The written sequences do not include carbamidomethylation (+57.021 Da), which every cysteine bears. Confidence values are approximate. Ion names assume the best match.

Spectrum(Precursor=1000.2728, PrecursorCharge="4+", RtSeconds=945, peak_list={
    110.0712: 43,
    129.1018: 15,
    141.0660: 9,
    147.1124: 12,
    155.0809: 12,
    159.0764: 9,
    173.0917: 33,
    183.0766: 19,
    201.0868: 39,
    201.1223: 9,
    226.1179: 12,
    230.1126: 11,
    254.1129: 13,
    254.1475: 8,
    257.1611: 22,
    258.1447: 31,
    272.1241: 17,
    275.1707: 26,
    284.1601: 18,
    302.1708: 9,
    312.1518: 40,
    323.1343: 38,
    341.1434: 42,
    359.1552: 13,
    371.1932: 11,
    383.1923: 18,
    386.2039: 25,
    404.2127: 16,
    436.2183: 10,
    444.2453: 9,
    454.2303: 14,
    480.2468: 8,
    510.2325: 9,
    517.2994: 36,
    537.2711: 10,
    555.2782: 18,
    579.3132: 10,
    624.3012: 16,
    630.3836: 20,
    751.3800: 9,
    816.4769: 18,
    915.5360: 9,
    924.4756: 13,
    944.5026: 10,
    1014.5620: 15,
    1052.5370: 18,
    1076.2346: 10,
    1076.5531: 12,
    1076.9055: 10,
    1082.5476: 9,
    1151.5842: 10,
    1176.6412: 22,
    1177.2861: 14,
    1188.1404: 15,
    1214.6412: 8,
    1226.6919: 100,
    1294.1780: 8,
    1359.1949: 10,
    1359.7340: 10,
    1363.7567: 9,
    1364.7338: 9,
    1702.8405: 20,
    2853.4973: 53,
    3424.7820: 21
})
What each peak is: 147.11 -> y1 | 275.17 -> y2 | 404.21 -> y3 | 517.30 -> y4 | 630.38 -> y5 | 816.48 -> y7 | 915.54 -> y8 | 1226.69 -> y11 | 1363.76 -> y12 | 1082.55 -> y19 2+ | 2853.50 -> y25 | 201.09 -> b2 | 272.12 -> b3 | 359.16 -> b4 | 129.10 -> y1-H2O | 257.16 -> y2-H2O | 258.14 -> y2-NH3 | 386.20 -> y3-H2O | 183.08 -> b2-H2O | 254.11 -> b3-H2O | 341.14 -> b4-H2O | 454.23 -> b5-H2O | 555.28 -> b6-H2O | 173.09 -> a2 | 141.07 -> internal AS-H2O | 159.08 -> internal AS | 201.12 -> internal SL | 230.11 -> internal QT | 284.16 -> internal SLT-H2O | 302.17 -> internal SLT | 312.15 -> internal PDV | 371.19 -> internal LEQ | 110.07 -> immonium H
Call: EAASLTSLADSVHLQTPLHMAIAYNHPDVVSVILEQK
Match probability: 0.90
Alternative assignments: -
Mods: none
Monoisotopic mass: 3997.0619 Da
Error: +0.0 ppm
Intensity explained: 66%
Bonds covered: 14 of 36
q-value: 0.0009
Precursor neutral mass: 3997.062 Da
Residues whose order the peaks leave open: E1-A2, L5-V12, H13-L18, H19-N25, P27-V29, S31-V32

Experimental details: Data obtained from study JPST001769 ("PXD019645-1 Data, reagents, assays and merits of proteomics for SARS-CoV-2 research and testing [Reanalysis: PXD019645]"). The data also served to build spectral libraries for DIA and PRM assays of SARS-CoV-2 proteins. The digestion used trypsin. Measurements were performed with Orbitrap Fusion Lumos as the instrument.